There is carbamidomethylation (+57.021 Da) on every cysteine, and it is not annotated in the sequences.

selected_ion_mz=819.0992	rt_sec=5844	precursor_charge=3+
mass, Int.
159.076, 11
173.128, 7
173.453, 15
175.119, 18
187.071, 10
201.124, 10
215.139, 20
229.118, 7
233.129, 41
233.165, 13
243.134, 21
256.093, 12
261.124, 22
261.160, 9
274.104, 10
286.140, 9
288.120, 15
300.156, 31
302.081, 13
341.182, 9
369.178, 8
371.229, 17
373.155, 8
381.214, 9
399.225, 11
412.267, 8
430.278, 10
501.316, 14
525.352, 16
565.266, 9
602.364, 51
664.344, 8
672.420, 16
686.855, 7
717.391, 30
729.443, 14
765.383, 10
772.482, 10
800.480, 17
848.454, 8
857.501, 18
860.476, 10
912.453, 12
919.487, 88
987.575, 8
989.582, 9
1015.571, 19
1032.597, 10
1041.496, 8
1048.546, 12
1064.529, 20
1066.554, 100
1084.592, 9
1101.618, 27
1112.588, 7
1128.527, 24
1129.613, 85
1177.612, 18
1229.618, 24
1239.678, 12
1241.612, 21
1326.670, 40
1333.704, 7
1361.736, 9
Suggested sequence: GRVVIFGAGTGNPYFTTDTAAALR [0.99]
Mods: none
Calculated mass: 2454.2656 Da
Precursor mass error: +4.2 ppm
Matched intensity: 63%
Cleavages seen: 16 of 23
From protein: Uridylate kinase (pyrH, Q8R6G5)
Position in protein: 126-149
Species: Fusobacterium nucleatum
Precursor neutral mass: 2454.276 Da
Peak labels: 1066.55: y10 | 919.49: y9 | 1129.61: b12 | 602.36: y6 | 233.13: int PY-CO | 1326.67: y12 | 717.39: y7 | 1101.62: a12 | 1229.62: y11 | 261.12: int PY | 1015.57: b11 | 857.50: b9 | 175.12: y1 | 800.48: b8 | 525.35: b5 | 672.42: b6 | 288.12: int DTA | 501.32: y5 | 729.44: b7 | 233.17: int IF-CO | 1048.55: y10-H2O | 159.08: int GT | 772.48: a8 | 430.28: y4 | 261.16: int IF | 412.27: b4 | 987.58: a11 | 1112.59: b12-NH3 | 686.86: b14-NH3++

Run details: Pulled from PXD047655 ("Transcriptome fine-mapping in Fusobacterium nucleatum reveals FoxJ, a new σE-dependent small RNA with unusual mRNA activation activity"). organism=Fusobacterium nucleatum subsp. nucleatum ATCC 23726. Sample details: strain: ATCC 23726; material: cells; genome: NZ_CP028109.1. Proteolysis: trypsin. Fragmentation by HCD; spectra measured on Orbitrap Fusion.